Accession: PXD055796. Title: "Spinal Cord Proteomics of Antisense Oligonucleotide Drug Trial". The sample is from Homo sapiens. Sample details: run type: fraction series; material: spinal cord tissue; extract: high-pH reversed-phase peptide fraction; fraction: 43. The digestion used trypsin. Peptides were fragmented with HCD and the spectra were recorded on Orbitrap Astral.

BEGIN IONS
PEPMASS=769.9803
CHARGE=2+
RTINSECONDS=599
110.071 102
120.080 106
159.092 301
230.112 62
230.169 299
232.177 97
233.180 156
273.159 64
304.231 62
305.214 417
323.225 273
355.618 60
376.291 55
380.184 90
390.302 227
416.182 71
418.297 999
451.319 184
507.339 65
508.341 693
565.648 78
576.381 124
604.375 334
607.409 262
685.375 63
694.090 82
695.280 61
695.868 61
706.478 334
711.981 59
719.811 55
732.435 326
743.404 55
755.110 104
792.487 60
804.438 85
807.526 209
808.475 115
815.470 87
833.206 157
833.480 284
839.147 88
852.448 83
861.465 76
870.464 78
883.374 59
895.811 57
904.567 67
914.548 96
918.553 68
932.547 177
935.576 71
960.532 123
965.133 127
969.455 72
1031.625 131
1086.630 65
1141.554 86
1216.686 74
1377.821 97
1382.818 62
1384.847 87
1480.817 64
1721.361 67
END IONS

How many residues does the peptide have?
Residue count: 8.

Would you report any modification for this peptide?
Yes, this peptide carries a TMTpro tag on the N-terminus and a TMTpro tag on K8.

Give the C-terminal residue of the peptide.
Lysine, written K.

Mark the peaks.
451.319 = y1, 508.341 = y2, 607.409 = y3, 706.478 = y4, 807.526 = y5, 935.576 = y6, 418.297 = b1, 604.375 = b2, 732.435 = b3, 833.480 = b4, 932.547 = b5, 1031.625 = b6, 918.553 = y6-NH3, 815.470 = b4-H2O, 914.548 = b5-H2O, 390.302 = a1, 576.381 = a2, 230.112 = internal-QT, 159.092 = immonium W, 305.214 = intact tag

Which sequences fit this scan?
(tmtpro)-LWQTVVGK(tmtpro)
Probability correct: 99%

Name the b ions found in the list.
b1, b2, b3, b4, b5 and b6.

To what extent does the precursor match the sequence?
m/z calculated: 769.9811. Resulting error: -1.1 ppm.

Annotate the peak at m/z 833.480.
m/z 833.480 is b4: the first 4 residues (LWQT), charge 1+.

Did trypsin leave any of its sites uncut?
None.